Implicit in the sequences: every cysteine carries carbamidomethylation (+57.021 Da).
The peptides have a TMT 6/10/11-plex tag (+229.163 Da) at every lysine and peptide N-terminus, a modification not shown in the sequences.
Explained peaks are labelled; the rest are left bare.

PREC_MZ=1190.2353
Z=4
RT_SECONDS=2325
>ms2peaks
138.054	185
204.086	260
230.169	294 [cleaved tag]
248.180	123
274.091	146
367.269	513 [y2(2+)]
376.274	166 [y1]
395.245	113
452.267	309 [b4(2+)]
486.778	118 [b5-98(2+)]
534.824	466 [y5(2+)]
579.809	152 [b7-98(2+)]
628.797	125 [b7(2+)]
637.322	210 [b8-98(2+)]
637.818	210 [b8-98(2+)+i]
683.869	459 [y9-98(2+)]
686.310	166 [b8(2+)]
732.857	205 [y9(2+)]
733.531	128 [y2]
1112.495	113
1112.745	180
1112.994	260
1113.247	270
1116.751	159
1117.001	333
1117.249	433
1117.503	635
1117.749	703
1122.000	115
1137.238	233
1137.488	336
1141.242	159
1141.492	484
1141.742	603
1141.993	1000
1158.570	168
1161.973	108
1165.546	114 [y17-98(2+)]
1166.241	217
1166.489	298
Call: SKNDS[+79.9663]ADDFGS[+79.9663]DEDNDFGEEQEEDGGS[+79.9663]DYGDKK, 0.85; alternatively S[+79.9663]KNDSADDFGS[+79.9663]DEDNDFGEEQEEDGGS[+79.9663]DYGDKK, 0.05
Modified residues: phosphorylation on S5, phosphorylation on S11 and phosphorylation on S27; Intensity explained: 32%; Bond coverage: 7 of 32; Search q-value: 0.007; From protein: Nuclear casein kinase and cyclin-dependent kinase substrate 1 (nucks1a, Q66I37); Position in protein: 66-98

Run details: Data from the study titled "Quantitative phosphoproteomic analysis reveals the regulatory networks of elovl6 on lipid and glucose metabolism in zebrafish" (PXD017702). organism=Danio rerio. The sample: material: liver; extract: IMAC phosphopeptide enrichment; tmt mix: wild type and elovl6 knockout livers. Proteins were digested with trypsin. MS2 spectra: HCD, acquired on Q Exactive Plus.